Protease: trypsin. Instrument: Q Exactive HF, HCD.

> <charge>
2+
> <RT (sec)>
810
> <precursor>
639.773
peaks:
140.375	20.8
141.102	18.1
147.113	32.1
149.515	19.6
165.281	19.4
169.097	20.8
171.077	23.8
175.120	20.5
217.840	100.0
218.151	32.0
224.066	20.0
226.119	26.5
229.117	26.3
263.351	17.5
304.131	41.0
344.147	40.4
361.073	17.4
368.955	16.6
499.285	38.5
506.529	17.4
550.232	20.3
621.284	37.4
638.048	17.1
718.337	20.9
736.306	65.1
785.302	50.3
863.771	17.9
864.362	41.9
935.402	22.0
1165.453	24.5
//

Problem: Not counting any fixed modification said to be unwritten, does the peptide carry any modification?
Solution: Yes, it is modified: carbamidomethylation on C9.

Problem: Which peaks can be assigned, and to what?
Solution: y_1 +R = 175.120, y_4 +QC[Carbamidomethyl]S = 550.232, y_5 +A = 621.284, y_6 +D = 736.306, y_7 +Q = 864.362, y_8 +A = 935.402, y_10 +DD = 1165.453, b_2 +LD = 229.117, b_3 +D = 344.147

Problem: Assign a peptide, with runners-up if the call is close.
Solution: LDDAQDAQC[Carbamidomethyl]SR [confident]